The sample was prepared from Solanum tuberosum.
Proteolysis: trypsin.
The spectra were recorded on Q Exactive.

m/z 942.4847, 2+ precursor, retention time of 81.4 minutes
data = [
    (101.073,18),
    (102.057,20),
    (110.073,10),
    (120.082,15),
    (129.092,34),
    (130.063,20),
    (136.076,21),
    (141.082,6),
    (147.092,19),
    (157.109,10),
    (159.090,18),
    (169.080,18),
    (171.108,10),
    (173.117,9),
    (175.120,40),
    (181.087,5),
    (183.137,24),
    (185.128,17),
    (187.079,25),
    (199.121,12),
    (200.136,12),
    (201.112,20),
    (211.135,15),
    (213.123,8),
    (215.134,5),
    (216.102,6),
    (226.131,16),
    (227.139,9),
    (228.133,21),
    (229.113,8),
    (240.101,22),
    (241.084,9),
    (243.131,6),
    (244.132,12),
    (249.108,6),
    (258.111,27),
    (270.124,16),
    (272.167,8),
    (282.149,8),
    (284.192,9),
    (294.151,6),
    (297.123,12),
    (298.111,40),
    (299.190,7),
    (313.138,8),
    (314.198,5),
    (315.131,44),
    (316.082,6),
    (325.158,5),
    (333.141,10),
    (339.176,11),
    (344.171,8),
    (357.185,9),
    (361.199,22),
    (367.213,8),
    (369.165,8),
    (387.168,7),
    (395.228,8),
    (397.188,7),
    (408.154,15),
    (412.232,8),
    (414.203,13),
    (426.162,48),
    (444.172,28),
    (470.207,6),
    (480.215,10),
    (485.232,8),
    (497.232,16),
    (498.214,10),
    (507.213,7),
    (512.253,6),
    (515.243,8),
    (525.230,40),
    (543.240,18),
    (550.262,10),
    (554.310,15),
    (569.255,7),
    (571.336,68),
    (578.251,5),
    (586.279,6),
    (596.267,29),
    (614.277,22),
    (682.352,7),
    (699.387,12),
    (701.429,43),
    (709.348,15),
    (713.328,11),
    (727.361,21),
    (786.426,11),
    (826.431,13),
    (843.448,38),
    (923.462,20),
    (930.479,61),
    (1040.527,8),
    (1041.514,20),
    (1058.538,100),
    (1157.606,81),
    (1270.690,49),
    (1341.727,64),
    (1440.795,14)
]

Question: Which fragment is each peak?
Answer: 102.057 a1; 157.109 y1-H2O; 159.090 W immonium; 175.120 y1; 185.128 internal AL; 228.133 internal QV; 315.131 internal GEQ; 344.171 y2-NH3; 361.199 y2; 426.162 b4-H2O; 444.172 b4; 515.243 a5; 525.230 b5-H2O; 543.240 b5; 554.310 y4-NH3; 571.336 y4; 586.279 a6; 596.267 b6-H2O; 614.277 b6; 699.387 y5; 709.348 b7-H2O; 727.361 b7; 786.426 y6; 826.431 b8; 843.448 y7; 930.479 y8; 1040.527 y9-H2O; 1041.514 b10; 1058.538 y9; 1157.606 y10; 1270.690 y11; 1341.727 y12; 1440.795 y13

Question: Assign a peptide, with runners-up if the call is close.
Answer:
1) EGEQVALVQSGSQPIWR	high, 90%
2) EGQEVALVQSGSQPIWR	very low, 5%